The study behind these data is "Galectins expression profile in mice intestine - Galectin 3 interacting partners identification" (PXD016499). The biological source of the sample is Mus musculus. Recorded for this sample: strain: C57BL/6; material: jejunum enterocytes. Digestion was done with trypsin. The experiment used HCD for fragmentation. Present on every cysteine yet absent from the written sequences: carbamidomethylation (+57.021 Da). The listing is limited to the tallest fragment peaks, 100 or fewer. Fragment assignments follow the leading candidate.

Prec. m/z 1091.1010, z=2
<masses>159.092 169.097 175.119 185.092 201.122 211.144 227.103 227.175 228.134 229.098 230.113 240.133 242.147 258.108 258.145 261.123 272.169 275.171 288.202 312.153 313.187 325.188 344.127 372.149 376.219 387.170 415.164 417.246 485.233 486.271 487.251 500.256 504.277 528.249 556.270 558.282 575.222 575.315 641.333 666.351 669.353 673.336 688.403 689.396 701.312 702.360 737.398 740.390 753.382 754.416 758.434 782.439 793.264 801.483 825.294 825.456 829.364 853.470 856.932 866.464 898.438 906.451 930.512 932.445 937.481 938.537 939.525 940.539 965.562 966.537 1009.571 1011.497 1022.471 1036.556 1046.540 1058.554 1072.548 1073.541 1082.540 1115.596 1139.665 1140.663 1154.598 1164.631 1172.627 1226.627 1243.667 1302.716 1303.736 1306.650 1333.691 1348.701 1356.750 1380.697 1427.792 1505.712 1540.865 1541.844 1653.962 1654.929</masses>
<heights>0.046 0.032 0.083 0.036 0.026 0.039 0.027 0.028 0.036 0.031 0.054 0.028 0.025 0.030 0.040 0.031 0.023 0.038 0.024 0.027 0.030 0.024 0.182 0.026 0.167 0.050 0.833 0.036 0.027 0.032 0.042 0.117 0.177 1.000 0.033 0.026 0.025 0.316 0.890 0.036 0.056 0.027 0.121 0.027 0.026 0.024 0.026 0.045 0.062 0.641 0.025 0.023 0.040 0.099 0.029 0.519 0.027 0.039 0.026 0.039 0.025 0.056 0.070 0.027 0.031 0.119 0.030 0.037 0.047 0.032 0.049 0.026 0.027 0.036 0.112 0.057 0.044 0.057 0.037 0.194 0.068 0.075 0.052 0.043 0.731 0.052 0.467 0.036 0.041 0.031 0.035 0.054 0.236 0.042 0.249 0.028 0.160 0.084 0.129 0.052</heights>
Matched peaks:
227.18	int II
229.10	b2
230.11	int QT
258.11	int QE
258.15	y2-NH3
275.17	y2
313.19	int LAQ
344.13	b3
372.15	int GGQE
376.22	y3
387.17	a4
415.16	b4
486.27	y4-H2O
487.25	y4-NH3
500.26	a5
504.28	y4
528.25	b5
558.28	y5-NH3
575.32	y5
641.33	b6
688.40	y6
754.42	b7
801.48	y7
825.46	b8
938.54	b9
1009.57	b10
1115.60	y10
1172.63	y11
1226.63	y12-NH3
1243.67	y12
1356.75	y13
1427.79	y14
1540.87	y15
1653.96	y16
ID: (+26)-MADAIILAIAGGQELLAQTQK
Certainty: high, 90%
PTMs: an acetaldehyde adduct on the N-terminus
Precursor error: -0.0 ppm
Intensity explained: 75%
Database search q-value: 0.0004
Protein: Protein transport protein Sec31A (Sec31a, Q3UPL0)
Location: 594-614
Organism: Mus musculus
Order taken from the database: M1-A2, G12-E14, Q20-K21